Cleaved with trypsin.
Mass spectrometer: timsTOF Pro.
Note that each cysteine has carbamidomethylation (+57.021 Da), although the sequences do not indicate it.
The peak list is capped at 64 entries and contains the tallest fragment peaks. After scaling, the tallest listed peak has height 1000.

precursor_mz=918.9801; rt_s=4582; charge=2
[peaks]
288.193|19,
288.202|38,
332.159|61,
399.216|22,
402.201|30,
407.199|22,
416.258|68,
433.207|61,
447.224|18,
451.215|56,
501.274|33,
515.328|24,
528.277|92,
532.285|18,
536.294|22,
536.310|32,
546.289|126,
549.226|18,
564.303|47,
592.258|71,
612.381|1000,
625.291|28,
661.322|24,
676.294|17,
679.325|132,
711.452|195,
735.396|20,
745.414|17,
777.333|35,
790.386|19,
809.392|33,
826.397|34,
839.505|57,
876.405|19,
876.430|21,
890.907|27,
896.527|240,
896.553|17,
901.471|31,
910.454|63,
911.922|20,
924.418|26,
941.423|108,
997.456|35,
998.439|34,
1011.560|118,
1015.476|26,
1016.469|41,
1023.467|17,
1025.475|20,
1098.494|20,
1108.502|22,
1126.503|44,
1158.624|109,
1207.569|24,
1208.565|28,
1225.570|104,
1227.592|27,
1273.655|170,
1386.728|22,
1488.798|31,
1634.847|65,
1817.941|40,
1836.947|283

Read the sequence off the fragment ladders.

For precursor m/z 918.9801 and charge 2+: neutral mass 1835.946 Da.

Reading from the C-terminal end, the y series starts at water plus a proton (19.018):
y2 288.202: +269.184 = tentatively L/I + R, order unknown
y3 416.258: +128.056 = Q
y4 515.328: +99.070 = V
y5 612.381: +97.053 = P
y6 711.452: +99.071 = V
y7 839.505: +128.053 = Q
y8 896.527: +57.022 = G
y9 1011.560: +115.033 = D
y10 1158.624: +147.064 = F
y11 1273.655: +115.031 = D
y12 1386.728: +113.073 = L/I
y14 1634.847: +248.119 = tentatively F + T, order unknown
Remaining mass between the last y ion and MH+: 202.11 = possibly T + T

b series, N-terminal residue first, counted from a proton (1.007):
b(n) 451.215: +450.208 = residues not identified by this step
b(n) 564.303: +113.088 = L/I
b(n) 679.325: +115.022 = D
b(n) 826.397: +147.072 = F
b(n) 941.423: +115.026 = D
b(n) 998.439: +57.016 = G
b(n) 1126.503: +128.064 = Q
b(n) 1225.570: +99.067 = V

Reading, N- to C-terminus: [202.11][248.119]LDFDGQVPVQ[269.184] (unresolved stretches are given as masses). Mass does not tell L from I, so L stands for either.

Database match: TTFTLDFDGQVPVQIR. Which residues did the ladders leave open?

TT weighs 202.095, for the gap of 202.11.
FT weighs 248.116, for the gap of 248.119.
IR weighs 269.185, for the gap of 269.184.
The whole peptide comes to 1835.942 Da, against 1835.946 measured.

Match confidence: 99%
Fragment ions: {"y2": 288.202, "y3": 416.258, "y4": 515.328, "y5": 612.381, "y6": 711.452, "y7": 839.505, "y8": 896.527, "y9": 1011.560, "y10": 1158.624, "y11": 1273.655, "y12": 1386.728, "y14": 1634.847, "b4": 451.215, "b5": 564.303, "b6": 679.325, "b7": 826.397, "b8": 941.423, "b9": 998.439, "b10": 1126.503, "b11": 1225.570, "y13-H2O^2": 735.396, "b3-H2O": 332.159, "b4-H2O": 433.207, "b5-H2O": 546.289, "b6-H2O": 661.322, "b10-H2O": 1108.502, "b11-H2O": 1207.569, "a5": 536.310, "parent-NH3^2": 910.454, "parent": 1836.947, "b11-H2O M+1": 1208.565}